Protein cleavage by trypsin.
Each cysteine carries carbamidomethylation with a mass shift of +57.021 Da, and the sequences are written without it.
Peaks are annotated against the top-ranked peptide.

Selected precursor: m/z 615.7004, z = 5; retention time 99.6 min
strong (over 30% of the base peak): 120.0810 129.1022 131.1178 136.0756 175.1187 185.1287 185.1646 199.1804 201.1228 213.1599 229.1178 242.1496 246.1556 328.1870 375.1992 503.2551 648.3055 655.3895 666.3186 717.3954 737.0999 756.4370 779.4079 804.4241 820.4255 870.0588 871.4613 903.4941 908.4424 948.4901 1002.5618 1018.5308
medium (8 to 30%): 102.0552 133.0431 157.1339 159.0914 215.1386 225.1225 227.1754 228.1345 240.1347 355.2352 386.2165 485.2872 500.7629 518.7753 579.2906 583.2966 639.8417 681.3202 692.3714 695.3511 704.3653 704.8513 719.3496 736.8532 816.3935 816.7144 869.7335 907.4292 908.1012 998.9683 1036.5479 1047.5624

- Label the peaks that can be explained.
  175.1187 y1
246.1556 y2
375.1992 y3
503.2551 y4
666.3186 y5
779.4079 y6
908.4424 y7
1036.5479 y8
518.7753 y8(2+)
583.2966 y9(2+)
639.8417 y10(2+)
704.3653 y11(2+)
816.3935 y20(3+)
869.7335 y21(3+)
907.4292 y22(3+)
242.1496 b2
355.2352 b3
648.3055 y5-H2O
1018.5308 y8-H2O
695.3511 y11-H2O(2+)
225.1225 b2-NH3
102.0552 imm E
133.0431 imm C(cam)
136.0756 imm Y

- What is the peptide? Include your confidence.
  LQLLCGEHKSENEEELEKELYQEAR
Confidence: confident, 99%
Looks chimeric with: ALVQQLEQFR, 2+, precursor 616.34. Ions: b2 185.1287, y4 579.2906, y5 692.3714, y7 948.4901, y8 1047.5624